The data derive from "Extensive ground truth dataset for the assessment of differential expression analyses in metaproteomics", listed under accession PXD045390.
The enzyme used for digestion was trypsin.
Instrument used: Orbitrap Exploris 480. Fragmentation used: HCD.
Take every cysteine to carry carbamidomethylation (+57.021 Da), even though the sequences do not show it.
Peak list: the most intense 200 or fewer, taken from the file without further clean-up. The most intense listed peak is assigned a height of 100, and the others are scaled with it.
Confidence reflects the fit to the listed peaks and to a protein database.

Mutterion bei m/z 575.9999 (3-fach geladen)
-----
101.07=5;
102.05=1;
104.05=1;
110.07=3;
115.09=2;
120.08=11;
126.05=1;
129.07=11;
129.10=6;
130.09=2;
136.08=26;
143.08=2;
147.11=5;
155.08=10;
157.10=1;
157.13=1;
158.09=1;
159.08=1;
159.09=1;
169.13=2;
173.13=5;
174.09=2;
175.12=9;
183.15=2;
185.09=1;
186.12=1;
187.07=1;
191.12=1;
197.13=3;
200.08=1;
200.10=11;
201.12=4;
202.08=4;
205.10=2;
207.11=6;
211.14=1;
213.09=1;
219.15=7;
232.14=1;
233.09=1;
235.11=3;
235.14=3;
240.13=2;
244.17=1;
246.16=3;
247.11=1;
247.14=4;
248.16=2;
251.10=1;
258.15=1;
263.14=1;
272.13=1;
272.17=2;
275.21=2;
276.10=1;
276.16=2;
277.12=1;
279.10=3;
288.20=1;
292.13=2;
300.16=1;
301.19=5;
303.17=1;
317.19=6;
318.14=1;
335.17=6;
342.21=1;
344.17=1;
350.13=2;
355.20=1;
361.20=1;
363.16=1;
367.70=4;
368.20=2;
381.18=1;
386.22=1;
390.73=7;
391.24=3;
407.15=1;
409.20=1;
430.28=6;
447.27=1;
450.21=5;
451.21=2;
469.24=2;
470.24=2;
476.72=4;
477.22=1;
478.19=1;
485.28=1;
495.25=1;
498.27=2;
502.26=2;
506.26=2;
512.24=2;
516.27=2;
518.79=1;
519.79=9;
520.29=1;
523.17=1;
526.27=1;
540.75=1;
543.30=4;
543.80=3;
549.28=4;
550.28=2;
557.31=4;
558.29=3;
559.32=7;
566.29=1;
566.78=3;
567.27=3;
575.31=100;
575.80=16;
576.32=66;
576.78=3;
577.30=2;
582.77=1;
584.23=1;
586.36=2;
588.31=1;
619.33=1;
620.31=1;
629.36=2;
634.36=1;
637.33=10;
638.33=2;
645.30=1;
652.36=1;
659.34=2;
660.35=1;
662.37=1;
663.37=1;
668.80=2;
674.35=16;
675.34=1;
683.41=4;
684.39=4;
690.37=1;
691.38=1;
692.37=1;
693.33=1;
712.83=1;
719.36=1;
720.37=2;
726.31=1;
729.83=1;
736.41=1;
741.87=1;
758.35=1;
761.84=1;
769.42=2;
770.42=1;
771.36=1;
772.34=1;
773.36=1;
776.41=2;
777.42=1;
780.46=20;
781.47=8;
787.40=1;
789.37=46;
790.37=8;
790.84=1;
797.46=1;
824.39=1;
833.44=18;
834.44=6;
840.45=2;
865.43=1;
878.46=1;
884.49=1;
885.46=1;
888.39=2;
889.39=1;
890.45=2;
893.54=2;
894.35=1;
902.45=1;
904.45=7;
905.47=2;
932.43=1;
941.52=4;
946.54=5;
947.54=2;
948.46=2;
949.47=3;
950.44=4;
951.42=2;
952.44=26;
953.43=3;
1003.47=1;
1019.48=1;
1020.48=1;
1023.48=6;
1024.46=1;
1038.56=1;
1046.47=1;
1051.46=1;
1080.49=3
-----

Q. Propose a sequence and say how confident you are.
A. KQPDPAPVIPPPVDKK
Reliability: confident

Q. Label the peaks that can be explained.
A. 147.11 is y1, 275.21 is y2, 586.36 is y5, 683.41 is y6, 342.21 is y6^2, 780.46 is y7, 390.73 is y7^2, 893.54 is y8, 447.27 is y8^2, 469.24 is b4, 566.29 is b5, 637.33 is b6, 367.70 is b7^2, 833.44 is b8, 946.54 is b9, 129.10 is y1-H2O, 130.09 is y1-NH3, 240.13 is b2-NH3, 120.08 is b2-H2O^2, 619.33 is b6-H2O, 620.31 is b6-NH3, 101.07 is imm(Q), 368.20 is b7^2+i, 391.24 is y7^2+i, 638.33 is b6+i, 781.47 is y7+i, 834.44 is b8+i, 947.54 is b9+i
Another precursor seems to contribute: AGAYDDELAAR (2+, m/z 576.27): 129.07 is b2, 175.12 is y1, 200.10 is b3, 246.16 is y2, 317.19 is y3, 363.16 is b4, 430.28 is y4, 478.19 is b5, 559.32 is y5, 674.35 is y6, 789.37 is y7, 952.44 is y8, 1023.48 is y9, 1080.49 is y10